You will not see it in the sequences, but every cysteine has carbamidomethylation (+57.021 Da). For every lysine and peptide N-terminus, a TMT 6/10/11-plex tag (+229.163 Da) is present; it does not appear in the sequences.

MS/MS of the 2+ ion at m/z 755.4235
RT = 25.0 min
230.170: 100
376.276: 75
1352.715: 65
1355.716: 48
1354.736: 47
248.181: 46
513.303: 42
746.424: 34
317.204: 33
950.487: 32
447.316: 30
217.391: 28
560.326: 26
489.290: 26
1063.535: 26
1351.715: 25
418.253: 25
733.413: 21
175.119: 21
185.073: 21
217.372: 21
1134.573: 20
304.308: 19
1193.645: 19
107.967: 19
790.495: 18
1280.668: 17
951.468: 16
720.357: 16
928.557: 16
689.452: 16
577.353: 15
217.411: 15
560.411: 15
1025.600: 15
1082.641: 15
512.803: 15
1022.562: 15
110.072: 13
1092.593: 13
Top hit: STAACTELAK 0.99
Modified residues: only the fixed ones
Molecular formula: C58[13C]8H114N14[15N]2O21S
Precursor mass error: +3.3 ppm
Explained intensity: 43%
Cleavages seen: 8 of 9
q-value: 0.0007
From protein: Phosphoribosyl pyrophosphate synthase-associated protein 1 (Prpsap1, Q63468)
Protein's organism: Rattus norvegicus
Precursor neutral mass: 1508.832 Da
Order not shown by the fragments: E7-L8
Fragment annotation: 230.170 = whole tag; 317.204 = b1; 376.276 = y1; 418.253 = b2; 447.316 = y2; 489.290 = b3; 560.326 = b4; 689.452 = y4; 720.357 = b5; 746.424 = precursor-H2O^2+; 790.495 = y5; 1063.535 = b8; 1092.593 = y8; 1134.573 = b9; 1193.645 = y9

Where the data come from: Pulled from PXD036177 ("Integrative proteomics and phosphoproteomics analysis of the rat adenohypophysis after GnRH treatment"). The biological material was derived from Rattus norvegicus. Sample conditions: material: adenohypophysis; multiplexed conditions: negative control and GnRH (gonadorelin) treated. Proteolytic enzyme: trypsin. Run on Q Exactive HF, fragmented with HCD.